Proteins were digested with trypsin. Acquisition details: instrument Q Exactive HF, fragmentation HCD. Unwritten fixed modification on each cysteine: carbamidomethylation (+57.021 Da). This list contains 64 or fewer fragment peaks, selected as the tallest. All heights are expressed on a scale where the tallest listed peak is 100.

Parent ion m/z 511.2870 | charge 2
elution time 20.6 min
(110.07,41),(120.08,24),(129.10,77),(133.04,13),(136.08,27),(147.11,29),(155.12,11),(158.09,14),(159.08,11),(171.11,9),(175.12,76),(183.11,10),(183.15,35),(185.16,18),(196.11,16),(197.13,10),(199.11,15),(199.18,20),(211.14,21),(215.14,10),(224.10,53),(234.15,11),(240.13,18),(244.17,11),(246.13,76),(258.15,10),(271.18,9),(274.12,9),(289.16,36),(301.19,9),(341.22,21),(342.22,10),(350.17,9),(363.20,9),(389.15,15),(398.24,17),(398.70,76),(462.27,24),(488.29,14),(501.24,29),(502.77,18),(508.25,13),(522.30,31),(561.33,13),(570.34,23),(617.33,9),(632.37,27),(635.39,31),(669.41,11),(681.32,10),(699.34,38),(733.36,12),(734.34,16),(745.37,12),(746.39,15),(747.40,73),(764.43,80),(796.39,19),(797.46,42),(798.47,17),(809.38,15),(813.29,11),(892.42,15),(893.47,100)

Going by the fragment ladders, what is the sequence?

Given a precursor m/z of 511.2870 and a charge of 2+, the neutral mass equals 1020.559 Da.

y ions: C-terminus first, starting mass water plus a proton (19.018):
y1 175.12: +156.10 = R
y 522.30: +347.18 = an unresolved gap
y 635.39: +113.09 = L/I
y 764.43: +129.04 = E
y 893.47: +129.04 = E
Last y ion to whole peptide (MH+): 128.10 = K

These steps get as far as KEEL[gap 347.18]R, leaving the gaps open. I and L are not distinguished.

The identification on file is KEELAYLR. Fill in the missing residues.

347.18 Da is AYL, whose residues add up to 347.185.
Whole peptide: calculated 1020.560 Da, measured 1020.559.

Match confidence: 0.99
Ion assignments: 175.12 [y1]; 522.30 [y4]; 635.39 [y5]; 764.43 [y6]; 893.47 [y7]; 258.15 [b2]; 158.09 [y1-NH3]; 271.18 [y2-NH3]; 747.40 [y6-NH3]; 240.13 [b2-H2O]; 502.77 [precursor-NH3++]; 136.08 [imm. Y]